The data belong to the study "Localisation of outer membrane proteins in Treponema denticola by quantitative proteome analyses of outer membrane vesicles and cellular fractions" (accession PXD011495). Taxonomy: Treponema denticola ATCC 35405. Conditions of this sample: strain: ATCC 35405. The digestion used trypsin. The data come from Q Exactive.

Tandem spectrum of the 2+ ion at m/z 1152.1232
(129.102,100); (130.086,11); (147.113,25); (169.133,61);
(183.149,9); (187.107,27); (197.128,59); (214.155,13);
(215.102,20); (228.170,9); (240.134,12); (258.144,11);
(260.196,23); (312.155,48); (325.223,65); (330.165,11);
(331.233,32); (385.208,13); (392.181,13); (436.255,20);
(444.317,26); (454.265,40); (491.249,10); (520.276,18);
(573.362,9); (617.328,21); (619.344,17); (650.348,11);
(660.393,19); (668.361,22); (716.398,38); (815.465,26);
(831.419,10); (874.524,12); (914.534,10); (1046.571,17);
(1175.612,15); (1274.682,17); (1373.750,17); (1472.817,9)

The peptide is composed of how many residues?
Residue count: 21.

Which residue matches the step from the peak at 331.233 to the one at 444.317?
A gap of 113.084 fits leucine or isoleucine (L/I), residue mass 113.084.

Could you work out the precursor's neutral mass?
(m/z − 1.00728) × 2 = 2302.232 Da.

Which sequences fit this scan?
1) DVPVKEYVVVEGDTLSEIALK - secure, 99%

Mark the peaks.
y1-H2O = 129.102, y1-NH3 = 130.086, y1 = 147.113, a2 = 187.107, b2 = 215.102, y2 = 260.196, b3 = 312.155, int. PVK = 325.223, int. DTL = 330.165, y3 = 331.233, int. VVEG = 385.208, int. EYV = 392.181, y4 = 444.317, int. PVKE = 454.265, int. EYVV = 491.249, int. VKEY = 520.276, y5 = 573.362, int. PVKEY = 617.328, b6-H2O = 650.348, y6 = 660.393, b6 = 668.361, int. PVKEYV = 716.398, b7 = 831.419, y8 = 874.524, y10 = 1046.571, y11 = 1175.612, y12 = 1274.682, y13 = 1373.750, y14 = 1472.817